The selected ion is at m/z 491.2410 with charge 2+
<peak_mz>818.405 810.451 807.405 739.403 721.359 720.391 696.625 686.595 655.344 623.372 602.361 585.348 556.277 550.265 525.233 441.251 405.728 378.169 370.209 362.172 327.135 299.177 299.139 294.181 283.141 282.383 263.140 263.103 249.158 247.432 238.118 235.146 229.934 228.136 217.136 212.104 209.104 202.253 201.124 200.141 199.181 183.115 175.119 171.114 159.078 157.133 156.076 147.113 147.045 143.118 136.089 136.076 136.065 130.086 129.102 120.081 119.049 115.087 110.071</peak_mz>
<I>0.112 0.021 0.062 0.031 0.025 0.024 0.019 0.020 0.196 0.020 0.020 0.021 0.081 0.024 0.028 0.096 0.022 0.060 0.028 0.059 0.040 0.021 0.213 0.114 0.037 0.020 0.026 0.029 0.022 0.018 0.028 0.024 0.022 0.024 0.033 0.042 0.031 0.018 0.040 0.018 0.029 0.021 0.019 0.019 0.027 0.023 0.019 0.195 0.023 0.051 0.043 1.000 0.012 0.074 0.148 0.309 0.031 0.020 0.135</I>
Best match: YYVDFFK (near certain, 99%)
PTMs: none
Calculated monoisotopic mass: 980.4644 Da
Mass error: +3.1 ppm
Matched intensity: 70%
Backbone bonds with an ion: 6 of 6
Order not shown by the fragments: none
Peak assignments: 147.113 is y1, 294.181 is y2, 441.251 is y3, 556.277 is y4, 655.344 is y5, 818.405 is y6, 327.135 is b2, 129.102 is y1-H2O, 130.086 is y1-NH3, 299.139 is a2, 235.146 is int YV-CO, 263.103 is int DF, 263.140 is int YV, 362.172 is int VDF, 378.169 is int YVD, 525.233 is int YVDF, 120.081 is immonium F, 136.076 is immonium Y

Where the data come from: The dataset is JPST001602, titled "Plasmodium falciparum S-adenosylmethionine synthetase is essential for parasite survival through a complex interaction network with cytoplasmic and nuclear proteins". Sample conditions: organism: Plasmodium falciparum; strain: NF54; extract: streptavidin pull-down of biotinylated proteins; method: nanoLC-MS/MS Orbitrap Exploris 480 DDA positive mode. Protein digestion was performed with trypsin. Frag. method: HCD.